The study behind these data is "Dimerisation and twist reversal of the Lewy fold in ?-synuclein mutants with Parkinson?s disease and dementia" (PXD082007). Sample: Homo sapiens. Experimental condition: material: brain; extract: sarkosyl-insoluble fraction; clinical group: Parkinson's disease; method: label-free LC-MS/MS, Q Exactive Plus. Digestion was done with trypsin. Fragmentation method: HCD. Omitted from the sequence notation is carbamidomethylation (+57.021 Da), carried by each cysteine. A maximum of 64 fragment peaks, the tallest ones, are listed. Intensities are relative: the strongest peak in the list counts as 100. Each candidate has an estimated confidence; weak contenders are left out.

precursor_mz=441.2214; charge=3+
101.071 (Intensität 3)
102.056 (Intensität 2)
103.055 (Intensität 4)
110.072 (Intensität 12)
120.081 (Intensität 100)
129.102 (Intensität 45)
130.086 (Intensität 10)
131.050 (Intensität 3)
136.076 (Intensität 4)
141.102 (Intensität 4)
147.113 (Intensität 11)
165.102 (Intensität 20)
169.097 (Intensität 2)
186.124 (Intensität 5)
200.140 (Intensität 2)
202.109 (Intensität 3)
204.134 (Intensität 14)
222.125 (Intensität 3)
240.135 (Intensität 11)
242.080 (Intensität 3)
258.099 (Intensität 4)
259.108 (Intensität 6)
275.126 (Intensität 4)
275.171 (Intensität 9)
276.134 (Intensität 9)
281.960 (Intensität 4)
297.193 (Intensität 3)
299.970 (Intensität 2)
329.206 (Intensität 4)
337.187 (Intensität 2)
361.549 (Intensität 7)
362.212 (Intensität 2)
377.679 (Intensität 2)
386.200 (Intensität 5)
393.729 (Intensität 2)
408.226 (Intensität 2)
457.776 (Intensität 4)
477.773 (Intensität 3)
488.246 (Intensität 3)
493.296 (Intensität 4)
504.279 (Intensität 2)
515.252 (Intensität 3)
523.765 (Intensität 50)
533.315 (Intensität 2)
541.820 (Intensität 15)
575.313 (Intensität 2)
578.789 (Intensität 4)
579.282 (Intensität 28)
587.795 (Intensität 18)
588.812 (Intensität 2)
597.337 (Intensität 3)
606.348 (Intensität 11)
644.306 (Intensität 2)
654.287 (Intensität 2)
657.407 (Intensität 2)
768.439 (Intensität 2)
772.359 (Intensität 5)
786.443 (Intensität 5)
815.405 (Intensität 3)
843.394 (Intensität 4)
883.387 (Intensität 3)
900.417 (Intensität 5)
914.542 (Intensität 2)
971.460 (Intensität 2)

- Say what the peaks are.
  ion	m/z
y1 +K	147.113
y2 +G	204.134
y3 +A	275.171
y5 +TQ	504.279
y6 +A	575.313
y9(2+) +ERD	488.246
y10(2+) +A	523.765
y11(2+) +Q	587.795
b2 +FQ	276.134
y1-H2O	129.102
y1-NH3	130.086
y2-H2O	186.124
y4-NH3	386.200
y10-NH3(2+)	515.252
y11-H2O(2+)	578.789
y11-NH3(2+)	579.282
b2-NH3	259.108
immonium Q	101.071
immonium E	102.056
immonium F	120.081

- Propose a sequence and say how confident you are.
  FQAERDATQAGK
Probability: 99%

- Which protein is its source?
  Islet cell autoantigen 1-like protein (ICA1L, Q8NDH6), residues 93 to 104.

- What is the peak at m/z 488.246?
  m/z 488.246 is labelled y9(2+), which refers to the last 9 residues (ERDATQAGK), charge 2+.